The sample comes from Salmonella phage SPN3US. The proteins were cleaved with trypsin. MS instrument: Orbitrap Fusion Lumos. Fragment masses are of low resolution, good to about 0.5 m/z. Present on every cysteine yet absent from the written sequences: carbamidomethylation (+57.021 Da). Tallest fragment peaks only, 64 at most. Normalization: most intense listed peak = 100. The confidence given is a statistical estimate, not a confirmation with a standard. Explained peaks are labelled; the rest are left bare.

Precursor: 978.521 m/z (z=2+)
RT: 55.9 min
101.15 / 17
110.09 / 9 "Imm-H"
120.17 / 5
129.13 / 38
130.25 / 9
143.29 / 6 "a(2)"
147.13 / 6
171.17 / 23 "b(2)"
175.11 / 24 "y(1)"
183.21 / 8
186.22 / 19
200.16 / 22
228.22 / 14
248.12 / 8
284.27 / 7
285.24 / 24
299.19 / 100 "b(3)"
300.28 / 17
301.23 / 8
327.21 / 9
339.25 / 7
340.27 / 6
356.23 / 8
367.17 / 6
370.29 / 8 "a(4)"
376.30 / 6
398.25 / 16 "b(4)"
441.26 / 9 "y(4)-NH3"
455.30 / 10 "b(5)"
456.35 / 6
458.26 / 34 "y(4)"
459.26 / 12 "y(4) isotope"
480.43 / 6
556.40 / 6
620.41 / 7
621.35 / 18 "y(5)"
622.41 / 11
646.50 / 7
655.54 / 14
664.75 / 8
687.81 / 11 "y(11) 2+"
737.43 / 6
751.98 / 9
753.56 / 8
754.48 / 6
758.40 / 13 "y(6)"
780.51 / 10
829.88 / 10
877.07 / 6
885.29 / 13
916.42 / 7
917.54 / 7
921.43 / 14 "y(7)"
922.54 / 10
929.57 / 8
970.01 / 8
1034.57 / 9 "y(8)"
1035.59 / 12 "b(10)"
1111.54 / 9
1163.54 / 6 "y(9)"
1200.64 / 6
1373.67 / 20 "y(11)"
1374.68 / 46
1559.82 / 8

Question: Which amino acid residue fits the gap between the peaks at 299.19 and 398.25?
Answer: They sit 99.06 apart, and that matches valine (V) (residue mass 99.07).

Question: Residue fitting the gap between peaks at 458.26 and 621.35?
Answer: Gap of 163.09 observed, consistent with residue mass 163.06 for tyrosine (Y).

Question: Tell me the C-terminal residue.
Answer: Arginine [R].

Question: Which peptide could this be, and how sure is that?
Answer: {"VAQVGKPLELYHYPADR": 0.99}

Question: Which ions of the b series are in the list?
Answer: b2, b3, b4, b5 and b10.

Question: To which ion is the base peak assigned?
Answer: That peak, m/z 299.19, is b(3): the first 3 residues (VAQ), charge 1+.

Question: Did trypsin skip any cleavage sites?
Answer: None present.